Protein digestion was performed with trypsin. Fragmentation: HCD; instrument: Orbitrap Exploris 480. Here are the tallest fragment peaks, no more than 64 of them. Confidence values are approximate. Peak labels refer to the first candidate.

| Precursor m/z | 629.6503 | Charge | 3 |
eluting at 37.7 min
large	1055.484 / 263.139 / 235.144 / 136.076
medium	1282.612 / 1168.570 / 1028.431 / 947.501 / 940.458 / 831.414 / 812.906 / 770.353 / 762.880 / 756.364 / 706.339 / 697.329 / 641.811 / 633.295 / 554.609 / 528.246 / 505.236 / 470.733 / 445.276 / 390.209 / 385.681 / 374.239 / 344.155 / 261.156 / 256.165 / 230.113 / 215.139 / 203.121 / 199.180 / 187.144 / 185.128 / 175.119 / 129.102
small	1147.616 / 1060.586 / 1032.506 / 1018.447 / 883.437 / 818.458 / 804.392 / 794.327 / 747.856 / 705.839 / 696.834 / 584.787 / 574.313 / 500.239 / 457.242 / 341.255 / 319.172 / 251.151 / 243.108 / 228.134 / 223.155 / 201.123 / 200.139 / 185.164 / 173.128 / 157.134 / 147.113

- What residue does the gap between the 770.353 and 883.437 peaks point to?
  Observed 113.084, residue mass 113.084, matched to leucine or isoleucine (L/I).

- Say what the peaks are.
  235.14  a2+
136.08  immonium Y
263.14  b2+
1055.48  y10+
940.46  y9+
770.35  y7+
390.21  y4+
633.30  y6+
756.36  y14++
697.33  y13-NH3++
230.11  int TQ
1282.61  y12+
175.12  y1+
641.81  y12++
505.24  y5+
1168.57  y11+
470.73  y9++
812.91  y15++
528.25  y10++
344.16  int TQN
215.14  int IT
187.14  int IT-CO
385.68  y7++
200.14  int NI-CO
705.84  y13++
584.79  y11++
457.24  int ITQN
804.39  b15-H2O++
696.83  y13-H2O++
223.16  int LH-CO
243.11  int QN
319.17  y3+
251.15  int LH
747.86  y14-NH3++
228.13  int NI
883.44  y8+

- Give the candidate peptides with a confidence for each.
  - YVITQNIDGLHQDAGSR, probability 0.99

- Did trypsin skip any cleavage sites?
  Missed sites: 0.

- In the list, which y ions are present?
  y1, y3, y4, y5, y6, y7, y8, y9, y10, y11, y12, y13, y14 and y15.

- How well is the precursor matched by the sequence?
  From the calculated m/z, 629.6500, an error of +0.4 ppm follows.